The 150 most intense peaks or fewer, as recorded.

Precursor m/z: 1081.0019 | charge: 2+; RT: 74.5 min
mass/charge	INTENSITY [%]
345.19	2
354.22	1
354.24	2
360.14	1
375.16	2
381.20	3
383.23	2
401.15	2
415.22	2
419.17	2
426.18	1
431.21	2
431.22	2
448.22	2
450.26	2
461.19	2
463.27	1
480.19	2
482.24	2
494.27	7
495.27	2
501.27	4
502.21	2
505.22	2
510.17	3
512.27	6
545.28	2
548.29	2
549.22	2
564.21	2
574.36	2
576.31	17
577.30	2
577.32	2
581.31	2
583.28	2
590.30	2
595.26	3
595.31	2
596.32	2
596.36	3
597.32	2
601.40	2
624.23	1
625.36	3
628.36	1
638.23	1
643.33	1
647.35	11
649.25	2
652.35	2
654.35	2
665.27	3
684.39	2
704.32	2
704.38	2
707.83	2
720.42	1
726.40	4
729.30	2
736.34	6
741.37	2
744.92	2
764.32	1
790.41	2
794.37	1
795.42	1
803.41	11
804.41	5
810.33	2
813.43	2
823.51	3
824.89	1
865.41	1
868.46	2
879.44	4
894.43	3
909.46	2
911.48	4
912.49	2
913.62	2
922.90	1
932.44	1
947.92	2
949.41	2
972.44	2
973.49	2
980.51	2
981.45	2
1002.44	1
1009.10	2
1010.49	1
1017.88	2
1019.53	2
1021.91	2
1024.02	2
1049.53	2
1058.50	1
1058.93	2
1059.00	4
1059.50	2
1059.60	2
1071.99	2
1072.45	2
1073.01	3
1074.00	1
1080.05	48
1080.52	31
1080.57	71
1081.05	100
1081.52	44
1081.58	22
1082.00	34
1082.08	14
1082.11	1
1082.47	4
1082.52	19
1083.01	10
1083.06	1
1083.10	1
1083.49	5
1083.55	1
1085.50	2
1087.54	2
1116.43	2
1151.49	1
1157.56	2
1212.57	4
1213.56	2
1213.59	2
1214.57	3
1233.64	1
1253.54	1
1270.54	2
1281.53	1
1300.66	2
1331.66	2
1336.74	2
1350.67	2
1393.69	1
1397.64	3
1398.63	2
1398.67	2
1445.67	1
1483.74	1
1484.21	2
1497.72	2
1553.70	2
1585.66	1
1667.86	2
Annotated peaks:
y5 576.31
y6 647.35
y11 1212.57
b6 665.27
y13 1397.64
b9 949.41
b4 480.19
y5 isotope 577.32
y13 isotope 1398.63
y8 909.46
parent-H2O^2+ 1071.99
y11 isotope 1213.56
b15 1585.66
y9 1010.49
b11 1151.49
Likeliest peptide: YAAC(+71.04)NAVGQMATDFAPGFQK
Probability correct: 0.90
Could also be: none
Calculated monoisotopic mass: 2159.9768 Da; Mass error: +5.7 ppm; Intensity explained: 8%; Bonds covered: 8 of 19; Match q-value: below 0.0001; Neutral mass: 2159.989 Da; Order taken from the database: Y1-C4, N5-A6, G8-Q9, M10-A11, D13-F14, P16-K20

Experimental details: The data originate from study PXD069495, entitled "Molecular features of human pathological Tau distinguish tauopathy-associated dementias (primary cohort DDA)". This sample is of Homo sapiens origin. Sample conditions: material: cerebral cortex; clinical group: Alzheimer disease; extract: sarkosyl-insoluble fraction. The proteins were cleaved with trypsin. Data were collected on timsTOF Pro.